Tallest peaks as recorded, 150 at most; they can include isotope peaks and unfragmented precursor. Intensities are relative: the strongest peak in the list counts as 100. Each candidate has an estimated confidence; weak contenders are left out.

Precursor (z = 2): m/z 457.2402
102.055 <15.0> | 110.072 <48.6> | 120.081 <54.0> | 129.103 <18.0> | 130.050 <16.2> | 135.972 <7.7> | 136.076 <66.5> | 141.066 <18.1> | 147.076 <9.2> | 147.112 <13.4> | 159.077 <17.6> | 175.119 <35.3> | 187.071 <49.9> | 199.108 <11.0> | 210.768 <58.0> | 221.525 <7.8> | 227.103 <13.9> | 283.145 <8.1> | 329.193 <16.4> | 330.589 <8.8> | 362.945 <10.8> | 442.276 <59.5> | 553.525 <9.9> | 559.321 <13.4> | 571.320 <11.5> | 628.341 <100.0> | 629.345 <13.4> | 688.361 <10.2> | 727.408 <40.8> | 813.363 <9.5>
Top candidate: GEVGQ[+0.9840]IGPR
Posterior probability: 0.99
Chemical formula: C38H64N12O14; Precursor mass error: -0.7 ppm; Explained intensity: 47%; Species: Homo sapiens
Peak identities: 102.055 -> imm E | 159.077 -> a2 | 175.119 -> y1 | 187.071 -> b2 | 329.193 -> y3 | 442.276 -> y4 | 571.320 -> y5 | 628.341 -> y6 | 629.345 -> y6 13C | 727.408 -> y7

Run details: Source species: Homo sapiens. The sample: material: brain microvessels; extract: tryptic peptides (FASP). Enzymatic digestion was performed using trypsin. Instrument: Q Exactive HF; fragmentation: HCD.